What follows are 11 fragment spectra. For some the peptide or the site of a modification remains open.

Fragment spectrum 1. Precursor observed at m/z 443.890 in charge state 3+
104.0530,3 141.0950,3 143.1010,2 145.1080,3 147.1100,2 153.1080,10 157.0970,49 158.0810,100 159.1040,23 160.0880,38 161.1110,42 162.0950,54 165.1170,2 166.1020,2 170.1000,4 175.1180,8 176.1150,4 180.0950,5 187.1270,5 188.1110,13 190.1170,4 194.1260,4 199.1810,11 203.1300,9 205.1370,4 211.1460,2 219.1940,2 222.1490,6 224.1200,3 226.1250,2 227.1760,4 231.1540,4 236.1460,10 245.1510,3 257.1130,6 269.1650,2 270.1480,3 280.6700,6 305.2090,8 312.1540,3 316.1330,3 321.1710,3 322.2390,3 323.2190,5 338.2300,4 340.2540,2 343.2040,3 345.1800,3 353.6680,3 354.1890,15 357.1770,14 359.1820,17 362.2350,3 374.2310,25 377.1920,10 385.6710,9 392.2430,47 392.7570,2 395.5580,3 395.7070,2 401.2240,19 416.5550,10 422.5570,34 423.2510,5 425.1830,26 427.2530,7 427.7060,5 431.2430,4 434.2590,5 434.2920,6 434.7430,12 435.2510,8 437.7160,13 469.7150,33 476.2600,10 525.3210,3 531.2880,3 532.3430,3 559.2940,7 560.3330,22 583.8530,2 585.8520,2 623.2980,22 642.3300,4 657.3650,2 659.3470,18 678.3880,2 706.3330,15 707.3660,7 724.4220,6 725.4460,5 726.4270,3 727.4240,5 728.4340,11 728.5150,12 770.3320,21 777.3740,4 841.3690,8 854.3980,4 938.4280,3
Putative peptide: [iTRAQ8plex]-SPAM[Oxidation]M[Dioxidation]VWR (about even); alternatively [iTRAQ8plex]-SPAM[Oxidation]MVW[Dioxidation]R (less likely); alternatively [iTRAQ8plex]-SPAMM[Dioxidation]VW[Oxidation]R (less likely)
Same sequence; the site is what is uncertain.
Protein match: Uncharacterized protein (PHATRDRAFT_25375, B7FSS8)
Assigned peaks, taking the likeliest candidate: [(104.05, "imm M"), (175.12, "y1"), (312.15, "y4^2+"), (353.67, "y5-64^2+"), (385.67, "y5^2+"), (392.24, "b1"), (422.56, "p-64^3+"), (437.72, "y7-64^2+"), (469.72, "y7^2+"), (532.34, "a3"), (560.33, "b3"), (623.30, "y4"), (706.33, "y5-64"), (707.37, "b4"), (770.33, "y5"), (777.37, "y6-64"), (841.37, "y6"), (938.43, "y7")]

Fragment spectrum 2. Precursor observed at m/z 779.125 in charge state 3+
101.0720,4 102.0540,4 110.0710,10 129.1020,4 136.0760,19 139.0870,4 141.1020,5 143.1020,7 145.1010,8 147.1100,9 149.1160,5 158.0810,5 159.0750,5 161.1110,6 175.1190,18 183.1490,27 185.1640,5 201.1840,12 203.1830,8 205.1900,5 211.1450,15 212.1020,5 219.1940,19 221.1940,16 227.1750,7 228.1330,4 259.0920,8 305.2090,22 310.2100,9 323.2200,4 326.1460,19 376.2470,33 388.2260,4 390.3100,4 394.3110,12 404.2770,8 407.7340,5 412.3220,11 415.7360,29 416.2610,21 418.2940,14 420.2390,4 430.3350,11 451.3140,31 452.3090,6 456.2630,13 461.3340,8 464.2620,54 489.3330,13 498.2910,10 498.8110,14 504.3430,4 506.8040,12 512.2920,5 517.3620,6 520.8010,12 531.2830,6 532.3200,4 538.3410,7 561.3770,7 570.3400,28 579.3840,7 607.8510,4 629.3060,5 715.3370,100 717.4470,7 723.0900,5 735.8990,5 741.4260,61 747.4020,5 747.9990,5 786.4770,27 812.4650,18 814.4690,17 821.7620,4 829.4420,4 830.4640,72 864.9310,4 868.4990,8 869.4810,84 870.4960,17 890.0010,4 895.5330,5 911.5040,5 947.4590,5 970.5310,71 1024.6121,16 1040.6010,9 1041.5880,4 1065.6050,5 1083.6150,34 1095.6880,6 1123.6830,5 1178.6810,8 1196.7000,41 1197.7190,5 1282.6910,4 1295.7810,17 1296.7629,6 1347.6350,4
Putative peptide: [iTRAQ8plex]-ALP[Oxidation]GGNPLVILTGAPLDLQR (more likely than not)
Assigned peaks: [(101.07, "imm Q"), (175.12, "y1"), (310.21, "int PLV"), (326.15, "int GGNP"), (376.25, "b1"), (416.26, "y3"), (461.33, "a2"), (489.33, "b2"), (531.28, "y4"), (741.43, "y6"), (812.47, "y7"), (830.46, "b6"), (869.48, "y8"), (970.53, "y9"), (1040.60, "b8"), (1065.61, "y10-18"), (1083.62, "y10"), (1178.68, "y11-18"), (1196.70, "y11"), (1295.78, "y12")]

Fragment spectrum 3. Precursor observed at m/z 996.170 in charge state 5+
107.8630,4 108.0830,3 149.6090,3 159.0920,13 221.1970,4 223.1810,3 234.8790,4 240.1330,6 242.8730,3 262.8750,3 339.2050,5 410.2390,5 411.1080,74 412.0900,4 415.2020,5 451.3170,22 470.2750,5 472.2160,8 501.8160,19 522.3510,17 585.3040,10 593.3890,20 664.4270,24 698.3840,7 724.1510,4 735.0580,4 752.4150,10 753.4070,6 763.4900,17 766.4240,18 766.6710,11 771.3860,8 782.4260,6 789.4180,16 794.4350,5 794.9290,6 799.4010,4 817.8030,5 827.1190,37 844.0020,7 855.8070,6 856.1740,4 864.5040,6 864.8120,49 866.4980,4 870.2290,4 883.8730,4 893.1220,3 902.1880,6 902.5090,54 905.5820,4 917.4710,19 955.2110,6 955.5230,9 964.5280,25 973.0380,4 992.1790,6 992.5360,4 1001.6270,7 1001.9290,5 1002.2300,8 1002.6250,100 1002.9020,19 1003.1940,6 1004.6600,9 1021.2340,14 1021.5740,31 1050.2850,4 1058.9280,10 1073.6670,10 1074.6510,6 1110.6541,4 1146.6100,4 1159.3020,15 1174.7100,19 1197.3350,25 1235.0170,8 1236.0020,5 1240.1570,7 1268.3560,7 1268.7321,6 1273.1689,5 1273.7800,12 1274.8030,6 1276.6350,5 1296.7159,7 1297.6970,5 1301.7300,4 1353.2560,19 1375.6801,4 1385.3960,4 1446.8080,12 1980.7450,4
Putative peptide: [iTRAQ8plex]-TIDAHDALLK[iTRAQ8plex]SGPM[Oxidation]YQLLLWIGLWDLIVTAPAAVAAAK[iTRAQ8plex] as its M+2 isotope (highly likely); alternatively [iTRAQ8plex]-TIDAHDALLK[iTRAQ8plex]SGP[Oxidation]MYQLLLWIGLWDLIVTAPAAVAAAK[iTRAQ8plex] as its M+2 isotope (less likely)
Same sequence; the site is what is uncertain.
Cleavages seen: 20 of 37
Protein match: Protein fucoxanthin chlorophyll a/c protein (PTTT1_LOCUS15975, A0A8J9X5E0)
Assigned peaks, taking the likeliest candidate: [(159.09, "imm W"), (240.13, "int APA"), (410.24, "int PAAVA"), (451.32, "y1"), (470.28, "int LWIG"), (472.22, "int GLWD"), (501.82, "y8^2+"), (522.35, "y2"), (593.39, "y3"), (664.43, "y4"), (763.49, "y5"), (789.42, "b16^3+"), (827.12, "b17^3+"), (844.00, "b10^2+"), (864.81, "b18^3+"), (902.51, "b19^3+"), (905.58, "y7"), (964.53, "b20^3+"), (992.18, "p-18^5+"), (1002.23, "b21^3+"), (1002.63, "y8"), (1021.23, "b22^3+"), (1021.57, "b22^3+ isotope"), (1058.93, "b23^3+"), (1073.67, "y9"), (1159.30, "b25^3+"), (1174.71, "y10"), (1240.16, "b17^2+"), (1273.78, "y11"), (1296.72, "b18^2+"), (1353.26, "b19^2+")]

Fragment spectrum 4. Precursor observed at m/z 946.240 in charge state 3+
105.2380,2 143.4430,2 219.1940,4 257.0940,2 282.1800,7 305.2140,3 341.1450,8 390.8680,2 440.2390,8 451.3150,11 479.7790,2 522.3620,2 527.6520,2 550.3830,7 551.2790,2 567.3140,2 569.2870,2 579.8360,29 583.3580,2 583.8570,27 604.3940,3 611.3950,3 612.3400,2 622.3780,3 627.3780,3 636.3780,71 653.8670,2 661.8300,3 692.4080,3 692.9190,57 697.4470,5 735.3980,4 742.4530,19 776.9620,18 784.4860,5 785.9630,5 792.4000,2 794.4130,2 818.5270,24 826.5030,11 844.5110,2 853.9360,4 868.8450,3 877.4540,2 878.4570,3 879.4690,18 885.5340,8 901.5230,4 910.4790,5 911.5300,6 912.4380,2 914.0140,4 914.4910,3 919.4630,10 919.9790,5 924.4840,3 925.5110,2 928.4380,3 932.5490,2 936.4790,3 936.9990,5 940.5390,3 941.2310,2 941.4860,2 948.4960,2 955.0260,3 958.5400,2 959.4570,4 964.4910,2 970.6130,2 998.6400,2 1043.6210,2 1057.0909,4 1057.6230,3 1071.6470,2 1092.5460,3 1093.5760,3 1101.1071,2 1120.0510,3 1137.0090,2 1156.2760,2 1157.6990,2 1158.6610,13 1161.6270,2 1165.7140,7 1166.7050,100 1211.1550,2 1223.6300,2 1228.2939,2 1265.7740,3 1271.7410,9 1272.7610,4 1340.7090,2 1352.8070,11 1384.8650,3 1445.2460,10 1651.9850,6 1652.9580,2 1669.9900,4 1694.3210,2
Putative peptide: [iTRAQ8plex]-TVVTLPN[Deamidated]QLLVSVPALTSFVK[iTRAQ8plex] as its M+1 isotope (more likely than not); alternatively [iTRAQ8plex]-TVVTLPNQ[Deamidated]LLVSVPALTSFVK[iTRAQ8plex] as its M+1 isotope (less likely)
Protein match: Uncharacterized protein (PTTT1_LOCUS32869, A0A8J9TRA0)
Assigned peaks, taking the likeliest candidate: [(282.18, "int PAL"), (305.21, "tag ion"), (341.15, "int PN[Deamidated]Q"), (451.32, "y1"), (550.38, "y2"), (567.31, "int PN[Deamidated]QLL"), (583.86, "y8^2+"), (604.39, "b3"), (697.45, "y3"), (784.49, "y4"), (818.53, "b5"), (885.53, "y5"), (1057.62, "y17-17^2+"), (1158.66, "b8"), (1166.71, "y8"), (1265.77, "y9"), (1271.74, "b9"), (1352.81, "y10"), (1651.99, "b13-18"), (1652.96, "b13-17"), (1669.99, "b13")]

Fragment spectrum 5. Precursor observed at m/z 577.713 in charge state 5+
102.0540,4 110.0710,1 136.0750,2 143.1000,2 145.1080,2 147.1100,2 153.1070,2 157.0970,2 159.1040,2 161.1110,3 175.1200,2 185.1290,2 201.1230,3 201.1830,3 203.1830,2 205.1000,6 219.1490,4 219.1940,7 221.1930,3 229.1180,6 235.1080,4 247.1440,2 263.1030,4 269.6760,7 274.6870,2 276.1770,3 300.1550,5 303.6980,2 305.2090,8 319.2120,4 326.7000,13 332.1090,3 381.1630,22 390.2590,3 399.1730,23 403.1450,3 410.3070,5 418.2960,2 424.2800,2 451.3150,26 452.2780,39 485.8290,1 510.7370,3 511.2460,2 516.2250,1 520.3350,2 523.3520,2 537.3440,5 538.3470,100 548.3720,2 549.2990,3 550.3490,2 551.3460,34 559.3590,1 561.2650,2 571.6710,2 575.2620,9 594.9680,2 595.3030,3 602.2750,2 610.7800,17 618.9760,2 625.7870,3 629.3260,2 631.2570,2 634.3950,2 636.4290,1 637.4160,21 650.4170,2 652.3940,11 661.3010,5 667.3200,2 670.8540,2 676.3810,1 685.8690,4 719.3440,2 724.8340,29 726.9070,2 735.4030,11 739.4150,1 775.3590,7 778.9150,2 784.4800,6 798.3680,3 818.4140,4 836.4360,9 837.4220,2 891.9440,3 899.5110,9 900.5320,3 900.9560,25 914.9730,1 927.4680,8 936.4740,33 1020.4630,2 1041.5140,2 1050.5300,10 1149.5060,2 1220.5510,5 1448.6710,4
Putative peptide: [iTRAQ8plex]-FVTPENQHLVSDEAIDFVSK[iTRAQ8plex] as its M+1 isotope (almost certain)
Cleavages seen: 15 of 19
Protein match: non-specific serine/threonine protein kinase (CK2_1, B7FS83)
Assigned peaks: [(102.05, "imm E"), (110.07, "imm H"), (185.13, "int AI"), (201.12, "int VT"), (219.15, "int FV-28"), (229.12, "int ID"), (235.11, "int DF-28"), (247.14, "int FV"), (263.10, "int DF"), (269.68, "y2^2+"), (300.16, "int AID"), (305.21, "tag ion"), (319.21, "y3^2+"), (332.11, "int SDE"), (403.15, "int SDEA"), (424.28, "a1"), (451.32, "y1"), (452.28, "b1"), (520.34, "y2-18"), (523.35, "a2"), (538.35, "y2"), (551.35, "b2"), (629.33, "b8^2+"), (637.42, "y3"), (652.39, "b3"), (685.87, "b9^2+"), (719.34, "int PENQHL"), (735.40, "b10^2+"), (778.92, "b11^2+"), (784.48, "y4"), (836.44, "b12^2+"), (891.94, "b13-18^2+"), (899.51, "y5"), (900.96, "b13^2+"), (927.47, "b14-18^2+"), (936.47, "b14^2+"), (1041.51, "b16-18^2+"), (1050.53, "b16^2+")]

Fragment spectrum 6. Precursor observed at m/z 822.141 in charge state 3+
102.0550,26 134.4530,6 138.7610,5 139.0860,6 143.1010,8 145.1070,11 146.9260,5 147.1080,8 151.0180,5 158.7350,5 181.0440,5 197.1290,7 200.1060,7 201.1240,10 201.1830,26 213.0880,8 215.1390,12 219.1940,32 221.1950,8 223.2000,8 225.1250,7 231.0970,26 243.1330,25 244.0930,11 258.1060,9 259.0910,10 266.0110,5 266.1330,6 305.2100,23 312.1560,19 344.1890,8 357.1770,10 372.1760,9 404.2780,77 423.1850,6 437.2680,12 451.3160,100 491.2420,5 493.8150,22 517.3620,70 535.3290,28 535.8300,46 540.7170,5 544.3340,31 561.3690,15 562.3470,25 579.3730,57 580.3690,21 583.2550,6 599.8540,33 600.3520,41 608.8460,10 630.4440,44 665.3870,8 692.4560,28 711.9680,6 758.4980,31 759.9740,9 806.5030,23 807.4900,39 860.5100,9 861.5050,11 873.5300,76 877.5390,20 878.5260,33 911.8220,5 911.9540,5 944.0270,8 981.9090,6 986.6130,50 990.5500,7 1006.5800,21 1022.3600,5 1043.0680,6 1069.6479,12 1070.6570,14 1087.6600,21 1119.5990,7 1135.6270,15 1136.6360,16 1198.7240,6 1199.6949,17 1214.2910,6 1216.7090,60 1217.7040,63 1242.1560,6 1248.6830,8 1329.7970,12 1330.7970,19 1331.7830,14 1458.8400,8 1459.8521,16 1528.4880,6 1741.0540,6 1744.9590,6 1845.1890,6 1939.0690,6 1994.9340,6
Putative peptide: [iTRAQ8plex]-VILQDITELEQ[Deamidated]ANLQK[iTRAQ8plex] (highly likely); alternatively [iTRAQ8plex]-VILQDITELEQAN[Deamidated]LQK[iTRAQ8plex] (less likely)
Same sequence; the site is what is uncertain.
Cleavages seen: 15 of 15
Protein match: Uncharacterized protein (PHATRDRAFT_33928, B7FU92)
Assigned peaks, taking the likeliest candidate: [(102.06, "imm E"), (197.13, "int IT-18"), (213.09, "int TE-18"), (215.14, "int IT"), (231.10, "int TE"), (243.13, "int EL"), (244.09, "int QD"), (259.09, "int EQ[Deamidated]"), (305.21, "tag ion"), (357.18, "int LQD"), (372.18, "int ELE"), (404.28, "b1"), (451.32, "y1"), (517.36, "b2"), (562.35, "y2-17"), (579.37, "y2"), (630.44, "b3"), (692.46, "y3"), (758.50, "b4"), (806.50, "y4"), (860.51, "y5-17"), (873.53, "b5"), (877.54, "y5"), (986.61, "b6"), (1006.58, "y6"), (1069.65, "b7-18"), (1070.66, "b7-18 isotope"), (1087.66, "b7"), (1135.63, "y7"), (1136.64, "y7 isotope"), (1216.71, "b8"), (1217.70, "b8 isotope"), (1329.80, "b9"), (1458.84, "b10")]

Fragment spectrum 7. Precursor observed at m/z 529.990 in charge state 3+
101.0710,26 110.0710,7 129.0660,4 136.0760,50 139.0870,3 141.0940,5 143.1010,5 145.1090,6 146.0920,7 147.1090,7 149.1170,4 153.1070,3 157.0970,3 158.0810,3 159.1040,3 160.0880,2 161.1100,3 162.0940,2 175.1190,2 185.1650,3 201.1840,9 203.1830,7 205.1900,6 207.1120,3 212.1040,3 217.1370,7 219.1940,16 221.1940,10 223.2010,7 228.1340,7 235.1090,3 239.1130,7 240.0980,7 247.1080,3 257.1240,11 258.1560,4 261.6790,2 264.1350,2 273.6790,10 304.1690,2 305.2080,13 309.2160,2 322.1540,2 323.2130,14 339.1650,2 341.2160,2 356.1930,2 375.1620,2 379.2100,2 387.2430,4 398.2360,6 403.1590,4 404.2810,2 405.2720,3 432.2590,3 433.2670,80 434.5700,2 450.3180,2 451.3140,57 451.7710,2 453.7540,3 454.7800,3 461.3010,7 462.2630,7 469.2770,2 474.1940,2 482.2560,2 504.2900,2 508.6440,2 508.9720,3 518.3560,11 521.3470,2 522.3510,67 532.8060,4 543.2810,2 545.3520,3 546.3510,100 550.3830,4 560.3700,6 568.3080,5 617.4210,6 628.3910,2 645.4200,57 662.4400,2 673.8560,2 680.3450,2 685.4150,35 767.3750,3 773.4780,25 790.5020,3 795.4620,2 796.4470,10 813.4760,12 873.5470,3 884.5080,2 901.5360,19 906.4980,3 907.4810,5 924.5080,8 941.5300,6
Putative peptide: [iTRAQ8plex]-QLVQQYAK[iTRAQ8plex] as its M+2 isotope (almost certain)
Cleavages seen: 7 of 7
Protein match: Mitochondrial carrier (PTTT1_LOCUS53234, A0A8J9X8P5)
Assigned peaks: [(101.07, "imm Q"), (136.08, "imm Y"), (228.13, "int VQ"), (257.12, "int QQ"), (261.68, "y2^2+"), (305.21, "tag ion"), (341.22, "int LVQ"), (356.19, "int VQQ"), (405.27, "a1"), (433.27, "b1"), (451.31, "y1"), (469.28, "int LVQQ"), (518.36, "a2"), (522.35, "y2"), (546.35, "b2"), (617.42, "a3"), (628.39, "b3-17"), (645.42, "b3"), (685.42, "y3"), (773.48, "b4"), (795.46, "y4-18"), (796.45, "y4-17"), (813.48, "y4"), (884.51, "b5-17"), (901.54, "b5"), (924.51, "y5-17"), (941.53, "y5")]

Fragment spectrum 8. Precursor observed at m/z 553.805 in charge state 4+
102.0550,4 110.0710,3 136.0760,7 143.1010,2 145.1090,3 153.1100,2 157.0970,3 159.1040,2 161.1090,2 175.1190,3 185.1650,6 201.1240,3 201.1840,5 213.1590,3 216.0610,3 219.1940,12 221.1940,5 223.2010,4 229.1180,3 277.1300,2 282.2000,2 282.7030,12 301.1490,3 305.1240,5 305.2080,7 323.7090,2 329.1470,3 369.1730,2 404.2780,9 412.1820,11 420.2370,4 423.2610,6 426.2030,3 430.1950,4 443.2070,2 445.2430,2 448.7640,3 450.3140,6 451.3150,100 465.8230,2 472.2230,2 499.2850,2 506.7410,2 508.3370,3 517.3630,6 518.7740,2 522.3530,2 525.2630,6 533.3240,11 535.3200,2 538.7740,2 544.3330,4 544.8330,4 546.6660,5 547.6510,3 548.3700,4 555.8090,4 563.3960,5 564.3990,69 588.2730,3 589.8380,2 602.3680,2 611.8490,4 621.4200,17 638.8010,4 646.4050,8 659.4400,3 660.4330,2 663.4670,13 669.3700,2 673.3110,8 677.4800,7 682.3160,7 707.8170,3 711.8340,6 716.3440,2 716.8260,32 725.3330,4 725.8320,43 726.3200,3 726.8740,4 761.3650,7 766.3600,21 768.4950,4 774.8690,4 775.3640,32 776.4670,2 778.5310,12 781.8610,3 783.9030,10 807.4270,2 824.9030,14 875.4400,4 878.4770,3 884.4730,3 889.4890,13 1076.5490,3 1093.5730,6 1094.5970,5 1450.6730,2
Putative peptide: [iTRAQ8plex]-DLLNDDYTSSVVLK[iTRAQ8plex] with a sodium ion in place of a proton (+21.982 Da) (unlocalised) (highly likely)
Protein match: Uncharacterized protein (PHATRDRAFT_50236, B7GDE6)
Assigned peaks: [(136.08, "imm Y"), (282.70, "y2^2+"), (420.24, "b1"), (451.32, "y1"), (533.32, "b2"), (564.40, "y2"), (646.41, "b3"), (663.47, "y3"), (726.87, "y10^2+"), (783.90, "y11^2+")]

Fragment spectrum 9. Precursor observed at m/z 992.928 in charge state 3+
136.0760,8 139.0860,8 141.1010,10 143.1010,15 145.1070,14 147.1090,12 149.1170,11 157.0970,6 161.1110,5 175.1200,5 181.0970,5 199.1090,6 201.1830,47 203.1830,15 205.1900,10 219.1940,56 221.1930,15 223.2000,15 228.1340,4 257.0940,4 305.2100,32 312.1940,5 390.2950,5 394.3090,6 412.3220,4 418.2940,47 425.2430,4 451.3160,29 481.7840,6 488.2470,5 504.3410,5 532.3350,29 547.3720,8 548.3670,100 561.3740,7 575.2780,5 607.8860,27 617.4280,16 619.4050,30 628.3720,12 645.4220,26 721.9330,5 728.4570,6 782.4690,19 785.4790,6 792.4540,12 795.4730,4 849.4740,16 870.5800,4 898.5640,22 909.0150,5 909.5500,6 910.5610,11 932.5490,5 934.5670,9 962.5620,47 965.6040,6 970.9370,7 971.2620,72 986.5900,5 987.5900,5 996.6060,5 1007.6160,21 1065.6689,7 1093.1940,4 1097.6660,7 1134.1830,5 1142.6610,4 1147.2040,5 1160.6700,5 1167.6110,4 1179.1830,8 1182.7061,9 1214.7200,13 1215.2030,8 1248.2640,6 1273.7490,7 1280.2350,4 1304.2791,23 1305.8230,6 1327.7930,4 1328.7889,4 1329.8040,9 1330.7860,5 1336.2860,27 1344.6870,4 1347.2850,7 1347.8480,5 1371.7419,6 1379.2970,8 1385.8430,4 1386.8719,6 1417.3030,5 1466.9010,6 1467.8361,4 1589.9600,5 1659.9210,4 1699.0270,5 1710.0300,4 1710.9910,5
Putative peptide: [iTRAQ8plex]-LNIM[Oxidation]GLPTLLFLDK[iTRAQ8plex]YAPK[iTRAQ8plex] as its M+1 isotope (almost certain)
Cleavages seen: 16 of 17
Protein match: Thioredoxin y (Trx-y, B5Y525)
Assigned peaks: [(136.08, "imm Y"), (228.13, "int NI"), (305.21, "tag ion"), (390.30, "a1"), (418.29, "b1"), (451.32, "y1"), (504.34, "a2"), (532.34, "b2"), (548.37, "y2"), (607.89, "y5^2+"), (617.43, "a3"), (619.41, "y3"), (645.42, "b3"), (721.93, "y7^2+"), (728.46, "b4-64"), (782.47, "y4"), (785.48, "b5-64"), (792.45, "b4"), (795.47, "y8^2+"), (849.47, "b5"), (898.56, "b6-64"), (934.57, "a6"), (962.56, "b6"), (971.26, "p-64^3+"), (986.59, "p-18^3+"), (1007.62, "y12^2+"), (1097.67, "b14^2+"), (1142.66, "b8-18"), (1160.67, "b8"), (1179.18, "b15^2+"), (1214.72, "b16^2+"), (1273.75, "b9"), (1329.80, "y6"), (1589.96, "y8")]

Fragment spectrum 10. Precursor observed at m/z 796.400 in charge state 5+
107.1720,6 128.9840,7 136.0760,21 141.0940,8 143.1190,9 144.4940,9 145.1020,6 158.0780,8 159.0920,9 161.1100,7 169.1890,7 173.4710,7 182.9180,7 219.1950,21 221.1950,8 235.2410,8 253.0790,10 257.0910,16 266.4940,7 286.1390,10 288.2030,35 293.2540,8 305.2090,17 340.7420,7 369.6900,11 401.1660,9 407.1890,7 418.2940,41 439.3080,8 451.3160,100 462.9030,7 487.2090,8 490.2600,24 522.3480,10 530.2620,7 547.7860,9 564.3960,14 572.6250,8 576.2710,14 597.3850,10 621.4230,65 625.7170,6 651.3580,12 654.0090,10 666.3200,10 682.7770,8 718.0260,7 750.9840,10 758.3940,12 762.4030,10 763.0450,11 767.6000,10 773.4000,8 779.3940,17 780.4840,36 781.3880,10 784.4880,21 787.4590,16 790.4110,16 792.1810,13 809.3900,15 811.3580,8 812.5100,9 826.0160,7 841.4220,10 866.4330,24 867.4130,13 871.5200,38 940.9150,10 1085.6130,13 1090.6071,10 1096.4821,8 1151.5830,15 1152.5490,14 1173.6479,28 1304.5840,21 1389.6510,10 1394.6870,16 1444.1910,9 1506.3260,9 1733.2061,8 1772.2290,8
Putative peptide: [iTRAQ8plex]-DGN[Deamidated]FAGLDGLEPTVAWENSQQAGDLDVSYGIK[iTRAQ8plex] as its M+2 isotope (less likely); alternatively [iTRAQ8plex]-DGNFAGLDGLEPTVAWEN[Deamidated]SQQAGDLDVSYGIK[iTRAQ8plex] as its M+2 isotope (less likely); alternatively [iTRAQ8plex]-DGNFAGLDGLEPTVAWENSQQAGDLDVSYGIK[iTRAQ8plex] as its M+3 isotope (less likely); alternatively [iTRAQ8plex]-DGNFAGLDGLEPTVAWENSQQ[Deamidated]AGDLDVSYGIK[iTRAQ8plex] as its M+2 isotope (less likely)
A deamidated peptide is hard to tell from a heavier isotope of the unmodified one.
Protein match: Uncharacterized protein (PHATRDRAFT_49286, B7GA37)
Assigned peaks, taking the likeliest candidate: [(136.08, "imm Y"), (159.09, "imm W"), (286.14, "int GLD"), (401.17, "int GDLD"), (407.19, "int VSYG"), (451.32, "y1"), (564.40, "y2"), (621.42, "y3"), (784.49, "y4"), (867.41, "b6"), (871.52, "y5"), (1085.61, "y7"), (1152.55, "b9"), (1394.69, "b11")]

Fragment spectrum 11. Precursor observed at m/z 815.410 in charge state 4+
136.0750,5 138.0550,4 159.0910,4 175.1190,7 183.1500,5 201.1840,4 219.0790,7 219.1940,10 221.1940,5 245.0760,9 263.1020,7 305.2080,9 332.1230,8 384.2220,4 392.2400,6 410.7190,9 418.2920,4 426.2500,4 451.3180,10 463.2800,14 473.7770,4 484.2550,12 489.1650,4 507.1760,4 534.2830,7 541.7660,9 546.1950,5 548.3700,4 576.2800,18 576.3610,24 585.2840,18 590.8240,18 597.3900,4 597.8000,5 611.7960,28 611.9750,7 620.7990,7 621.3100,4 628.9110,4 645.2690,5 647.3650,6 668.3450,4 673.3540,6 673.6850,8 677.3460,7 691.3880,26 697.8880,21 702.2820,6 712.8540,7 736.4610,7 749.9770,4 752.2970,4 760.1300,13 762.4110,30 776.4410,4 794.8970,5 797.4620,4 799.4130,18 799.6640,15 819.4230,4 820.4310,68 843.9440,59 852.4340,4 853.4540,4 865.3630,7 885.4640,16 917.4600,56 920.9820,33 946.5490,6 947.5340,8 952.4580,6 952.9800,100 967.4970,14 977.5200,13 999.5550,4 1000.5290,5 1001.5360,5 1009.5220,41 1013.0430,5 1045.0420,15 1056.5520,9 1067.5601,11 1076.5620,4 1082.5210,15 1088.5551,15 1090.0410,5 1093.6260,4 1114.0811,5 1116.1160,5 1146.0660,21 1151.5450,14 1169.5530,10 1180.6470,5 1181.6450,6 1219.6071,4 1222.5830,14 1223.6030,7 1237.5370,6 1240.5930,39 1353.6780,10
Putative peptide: [iTRAQ8plex]-SALDEFDSALAM[Oxidation]YETILSEDK[iTRAQ8plex]ER as its M+1 isotope (almost certain)
Cleavages seen: 20 of 22
Protein match: Uncharacterized protein (PTTT1_LOCUS42083, A0A8J9SCA4)
Assigned peaks: [(136.08, "imm Y"), (175.12, "y1"), (219.08, "int AM[Oxidation]"), (245.08, "int DE"), (263.10, "int FD"), (392.24, "b1"), (426.25, "y4^2+"), (463.28, "b2"), (534.28, "y6^2+"), (548.37, "a3"), (576.36, "b3"), (590.82, "y7^2+"), (611.98, "y12^3+"), (647.37, "y8^2+"), (673.35, "y14^3+"), (673.69, "y14^3+ isotope"), (691.39, "b4"), (697.89, "y9^2+"), (736.46, "y3"), (762.41, "y10^2+"), (820.43, "b5"), (843.94, "y11^2+"), (885.46, "y12-64^2+"), (917.46, "y12^2+"), (920.98, "y13-64^2+"), (952.98, "y13^2+"), (967.50, "b6"), (977.52, "y14-64^2+"), (1000.53, "y14-18^2+"), (1009.52, "y14^2+"), (1013.04, "y15-64^2+"), (1045.04, "y15^2+"), (1056.55, "y16-64^2+"), (1067.56, "y6"), (1082.52, "b7"), (1088.56, "y16^2+"), (1146.07, "y17^2+"), (1151.55, "b8-18"), (1169.55, "b8"), (1180.65, "y7"), (1181.65, "y7 isotope"), (1219.61, "y18^2+"), (1222.58, "b9-18"), (1240.59, "b9"), (1353.68, "b10")]

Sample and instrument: The sample is from Phaeodactylum tricornutum. Protease: trypsin. The data come from LTQ Orbitrap Velos.